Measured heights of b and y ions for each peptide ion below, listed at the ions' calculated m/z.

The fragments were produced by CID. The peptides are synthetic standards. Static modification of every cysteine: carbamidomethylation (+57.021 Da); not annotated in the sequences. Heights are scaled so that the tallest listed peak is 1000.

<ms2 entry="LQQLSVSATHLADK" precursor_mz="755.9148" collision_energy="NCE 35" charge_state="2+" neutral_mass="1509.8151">
<mzs>242.150 262.140 333.177 370.208 378.206 446.261 471.256 483.293 514.772 533.288 570.325 571.314 583.320 589.830 625.349 635.344 669.393 682.862 684.367 699.373 755.405 827.462 842.437 928.510 941.505 1028.537 1065.569 1141.621 1178.653 1249.690 1269.680 1364.717</mzs>
<intensities>114 29 82 161 24 101 63 120 61 7 89 27 192 35 38 373 77 62 245 134 1 33 1000 35 490 978 78 423 185 147 404 98</intensities>
<label>"b2" "y2" "y3" "b3" "y7 2+" "y4" "y9 2+" "b4" "y10 2+" "b10 2+" "b5" "y11 2+" "y5" "b11 2+" "b12 2+" "y12 2+" "b6" "b13 2+" "y6" "y13 2+" "y7" "b8" "y8" "b9" "y9" "y10" "b10" "y11" "b11" "b12" "y12" "b13"</label>
</ms2>

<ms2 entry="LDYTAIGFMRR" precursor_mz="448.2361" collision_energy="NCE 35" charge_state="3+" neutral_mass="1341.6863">
<mzs>166.114 175.119 229.118 305.168 331.220 392.182 462.261 493.229 564.266 584.795 609.329 615.308 666.350 677.350 734.372 779.435 850.472 881.440 1012.481</mzs>
<intensities>1 7 447 9 1 45 2 27 18 3 1 1000 3 6 1 1 1 1 1</intensities>
<label>"y2 2+" "y1" "b2" "y4 2+" "y2" "b3" "y3" "b4" "b5" "b10 2+" "y4" "y10 2+" "y5" "b6" "b7" "y6" "y7" "b8" "b9"</label>
</ms2>

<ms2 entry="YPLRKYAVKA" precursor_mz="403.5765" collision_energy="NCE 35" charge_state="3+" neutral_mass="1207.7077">
<mzs>159.113 218.150 261.123 265.658 276.163 317.218 329.705 340.211 374.207 388.255 411.237 418.261 446.756 474.803 496.290 523.329 530.309 551.319 560.337 658.404 679.414 821.467 835.515 892.504 991.572</mzs>
<intensities>10 33 55 16 63 72 97 39 234 177 45 42 27 392 85 1000 22 131 377 58 11 1 1 2 15</intensities>
<label>"y3 2+" "y2" "b2" "b4 2+" "y5 2+" "y3" "b5 2+" "y6 2+" "b3" "y4" "b6 2+" "y7 2+" "b7 2+" "y8 2+" "b8 2+" "y9 2+" "b4" "y5" "b9 2+" "b5" "y6" "b6" "y7" "b7" "b8"</label>
</ms2>

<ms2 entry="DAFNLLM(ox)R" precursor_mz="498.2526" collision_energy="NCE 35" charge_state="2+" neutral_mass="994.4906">
<mzs>175.119 187.071 274.665 322.154 331.686 334.140 405.221 435.238 440.739 448.183 548.323 561.267 662.365 674.351 809.434 821.386</mzs>
<intensities>70 67 1 200 4 172 1000 569 30 105 234 285 609 115 199 99</intensities>
<label>"y1" "b2" "y4 2+" "y2" "y5 2+" "b3" "y6 2+" "y3" "y7 2+" "b4" "y4" "b5" "y5" "b6" "y6" "b7"</label>
</ms2>

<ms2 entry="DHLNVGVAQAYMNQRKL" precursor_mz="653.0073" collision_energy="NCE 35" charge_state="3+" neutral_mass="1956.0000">
<mzs>183.592 253.093 260.197 290.148 366.177 368.193 395.224 403.711 416.298 467.741 476.755 480.220 503.259 512.274 544.357 576.303 579.289 584.791 611.822 636.310 658.399 661.356 689.867 707.333 735.378 739.401 771.362 789.440 796.422 806.416 849.412 852.964 913.460 921.494 934.474 952.503 1005.511 1023.540 1151.599 1168.575 1222.636 1299.615 1321.704 1378.726</mzs>
<intensities>1 219 27 3 120 23 34 11 33 24 31 60 50 46 50 41 147 39 76 98 74 22 267 11 75 183 20 121 836 84 41 1000 67 6 34 87 42 60 23 7 18 3 1 3</intensities>
<label>"b3 2+" "b2" "y2" "b5 2+" "b3" "b7 2+" "y6 2+" "b8 2+" "y3" "b9 2+" "y7 2+" "b4" "b10 2+" "y8 2+" "y4" "y9 2+" "b5" "b11 2+" "y10 2+" "b6" "y5" "y11 2+" "y12 2+" "b13 2+" "b7" "y13 2+" "b14 2+" "y6" "y14 2+" "b8" "b15 2+" "y15 2+" "b16 2+" "y16 2+" "b9" "y7" "b10" "y8" "y9" "b11" "y10" "b12" "y11" "y12"</label>
</ms2>

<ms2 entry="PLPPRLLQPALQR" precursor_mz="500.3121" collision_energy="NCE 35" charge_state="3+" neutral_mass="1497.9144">
<mzs>152.092 175.119 211.144 244.153 281.179 292.679 303.178 308.197 356.709 394.263 405.250 413.251 416.262 458.292 469.793 487.299 542.337 547.843 561.351 584.352 596.370 598.879 644.896 662.909 674.435 701.438 712.410 787.519 825.494 915.577 938.578 1094.679</mzs>
<intensities>1 10 73 1 1 14 1 3 2 5 1 1 3 24 1 3 2 2 2 28 30 2 1000 4 1 22 2 5 2 3 1 1</intensities>
<label>"y2 2+" "y1" "b2" "y4 2+" "b5 2+" "y5 2+" "y2" "b3" "y6 2+" "b7 2+" "b4" "y7 2+" "y3" "b8 2+" "y8 2+" "y4" "b10 2+" "y9 2+" "b5" "y5" "y10 2+" "b11 2+" "y11 2+" "b12 2+" "b6" "y12 2+" "y6" "b7" "y7" "b8" "y8" "y9"</label>
</ms2>

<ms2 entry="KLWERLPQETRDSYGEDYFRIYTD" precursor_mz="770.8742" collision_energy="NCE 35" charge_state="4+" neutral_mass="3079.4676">
<mzs>235.092 238.475 242.186 276.169 279.158 351.206 357.208 394.221 398.156 413.750 428.266 489.240 511.240 518.279 526.306 547.290 557.308 590.827 601.644 611.275 620.651 641.351 663.666 667.341 677.297 702.008 719.984 752.334 756.362 764.833 776.915 805.385 814.409 820.431 822.347 826.493 857.419 885.077 895.114 901.963 923.546 947.103 949.468 950.921 977.473 984.798 994.995 1015.442 1052.508 1079.472 1092.500 1127.998 1134.040 1180.647 1184.540 1207.574 1221.542 1262.591 1278.564 1281.695 1285.625 1441.627 1474.222 1528.659 1552.823 1643.686 1900.835</mzs>
<intensities>18 2 5 1 1 1 4 2 7 6 4 7 3 20 6 7 10 13 12 5 11 9 83 44 2 93 12 27 42 1 18 19 93 8 5 13 99 120 76 22 26 801 464 192 263 1000 34 11 130 8 39 35 30 7 14 4 5 2 10 4 4 1 1 10 1 1 1</intensities>
<label>"y2" "b5 3+" "b2" "b6 3+" "b4 2+" "b8 3+" "b5 2+" "b9 3+" "y3" "b6 2+" "b3" "y7 2+" "y4" "b12 3+" "b8 2+" "b13 3+" "b4" "b9 2+" "b14 3+" "y9 2+" "b15 3+" "b10 2+" "b16 3+" "y5" "y16 3+" "b17 3+" "y17 3+" "y18 3+" "b18 3+" "y12 2+" "b12 2+" "b19 3+" "y6" "b13 2+" "y13 2+" "b6" "b20 3+" "y21 3+" "b21 3+" "b14 2+" "b7" "y22 3+" "b22 3+" "y15 2+" "y7" "y23 3+" "b16 2+" "y16 2+" "b17 2+" "y17 2+" "y8" "y18 2+" "b18 2+" "b9" "y19 2+" "b19 2+" "y9" "y20 2+" "y10" "b10" "b20 2+" "y11" "b23 2+" "y12" "b12" "y13" "y15"</label>
</ms2>

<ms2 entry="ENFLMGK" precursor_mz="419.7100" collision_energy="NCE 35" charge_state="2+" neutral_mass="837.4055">
<mzs>147.113 204.134 244.093 298.167 335.175 355.189 391.161 448.259 504.245 595.327 635.286 692.307 709.370</mzs>
<intensities>43 167 10 11 254 8 1000 61 8 46 12 23 22</intensities>
<label>"y1" "y2" "b2" "y5 2+" "y3" "y6 2+" "b3" "y4" "b4" "y5" "b5" "b6" "y6"</label>
</ms2>

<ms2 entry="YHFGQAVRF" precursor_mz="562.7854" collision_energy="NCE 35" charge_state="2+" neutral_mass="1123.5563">
<mzs>166.086 253.113 301.130 317.143 322.187 402.195 412.724 421.256 448.198 480.246 481.254 492.293 505.219 620.352 633.278 677.373 704.315 803.383 824.441 959.485 961.500</mzs>
<intensities>35 1 676 2 78 1 7 28 268 258 344 57 21 35 33 384 19 64 1000 109 7</intensities>
<label>"y1" "b4 2+" "b2" "b5 2+" "y2" "b7 2+" "y7 2+" "y3" "b3" "b8 2+" "y8 2+" "y4" "b4" "y5" "b5" "y6" "b6" "b7" "y7" "b8" "y8"</label>
</ms2>